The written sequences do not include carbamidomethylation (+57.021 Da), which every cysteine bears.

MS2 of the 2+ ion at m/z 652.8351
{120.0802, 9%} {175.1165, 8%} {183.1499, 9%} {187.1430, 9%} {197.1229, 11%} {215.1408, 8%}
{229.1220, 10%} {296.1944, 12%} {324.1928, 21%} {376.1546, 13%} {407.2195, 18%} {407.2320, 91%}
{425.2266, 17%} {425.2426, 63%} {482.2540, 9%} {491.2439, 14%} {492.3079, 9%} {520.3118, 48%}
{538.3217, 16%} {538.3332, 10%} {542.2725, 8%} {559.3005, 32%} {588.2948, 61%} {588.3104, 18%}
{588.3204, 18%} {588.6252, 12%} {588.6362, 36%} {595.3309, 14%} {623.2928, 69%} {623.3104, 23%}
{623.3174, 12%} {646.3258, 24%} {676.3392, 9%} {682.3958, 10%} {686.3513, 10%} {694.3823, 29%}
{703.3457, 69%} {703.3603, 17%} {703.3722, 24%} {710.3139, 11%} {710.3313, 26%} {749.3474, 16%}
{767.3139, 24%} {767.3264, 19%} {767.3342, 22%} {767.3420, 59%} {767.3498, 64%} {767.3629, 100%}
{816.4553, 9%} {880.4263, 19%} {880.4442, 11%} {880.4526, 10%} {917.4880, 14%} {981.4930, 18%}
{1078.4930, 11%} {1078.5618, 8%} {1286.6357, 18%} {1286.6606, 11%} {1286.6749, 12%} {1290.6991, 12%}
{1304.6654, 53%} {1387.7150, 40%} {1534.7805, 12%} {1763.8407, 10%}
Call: (pyro)-QVITLGSPFGM(ox)R
Est. probability: 99%
Not ruled out: none
PTMs: cyclisation to pyroglutamate on the N-terminus and oxidation on M11 | Molecular formula: C58H93N15O17S | Monoisotopic mass: 1303.6595 Da | Bond coverage: 6 of 11 | Precursor neutral mass: 1303.656 Da | Residues whose order the peaks leave open: Q1-I3, P8-M11
Interpreted peaks: b4-H2O 407.2320, y7-CH4SO 703.3457, y5 623.2928, y7 767.3498, b4 425.2426, precursor 1304.6654, b5-H2O 520.3118, y5-CH4SO 559.3005, y6 710.3313, y6-CH4SO 646.3258, b3 324.1928, y8 880.4263, y11-H2O^2+ 588.3204, y9 981.4930, b5 538.3217, y7-H2O 749.3474, b6 595.3309, y9^2+ 491.2439, y9-CH4SO 917.4880, a3 296.1944, b7 682.3958, y9-H2O^2+ 482.2540, imm F 120.0802, y1 175.1165

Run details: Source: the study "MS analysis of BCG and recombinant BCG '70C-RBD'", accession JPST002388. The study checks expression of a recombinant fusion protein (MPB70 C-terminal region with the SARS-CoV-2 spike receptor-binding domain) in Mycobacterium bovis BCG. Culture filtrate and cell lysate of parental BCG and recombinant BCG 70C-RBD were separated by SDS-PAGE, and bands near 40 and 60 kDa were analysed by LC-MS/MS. Peptides were produced with trypsin as the protease. Mass spectrometer used: TripleTOF 5600.